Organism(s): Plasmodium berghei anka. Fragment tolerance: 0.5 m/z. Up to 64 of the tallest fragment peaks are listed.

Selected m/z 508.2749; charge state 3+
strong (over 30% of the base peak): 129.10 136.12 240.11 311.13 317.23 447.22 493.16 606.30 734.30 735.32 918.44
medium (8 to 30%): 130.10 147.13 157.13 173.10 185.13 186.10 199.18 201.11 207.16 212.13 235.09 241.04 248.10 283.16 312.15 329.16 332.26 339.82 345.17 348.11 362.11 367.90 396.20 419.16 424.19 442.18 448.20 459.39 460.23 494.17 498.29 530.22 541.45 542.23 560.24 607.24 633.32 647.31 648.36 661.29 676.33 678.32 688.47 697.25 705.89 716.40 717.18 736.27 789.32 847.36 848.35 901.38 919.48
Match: EQALYAISSLN(+0.98)GKK (prob. 0.99)
Chemical formula: C67H111N17O23
Theoretical neutral mass: 1521.8039 Da
Mass error: -0.7 ppm
Bond coverage: 12 of 13
Peak identities:
  734.30 y7
  129.10 y1-H2O
  136.12 imm. Y
  447.22 y4
  311.13 b3-H2O
  918.44 y9
  332.26 y3
  647.31 y6
  847.36 y8
  147.13 y1
  676.33 b6
  697.25 y13 2+
  560.24 y5
  424.19 y8 2+ or b4-H2O
  789.32 b7
  919.48 y9 isotope
  541.45 y10 2+
  633.32 y12 2+
  648.36 y6 isotope
  848.35 y8 isotope
  448.20 y4 isotope
  367.90 y7 2+
  329.16 b3
  442.18 b4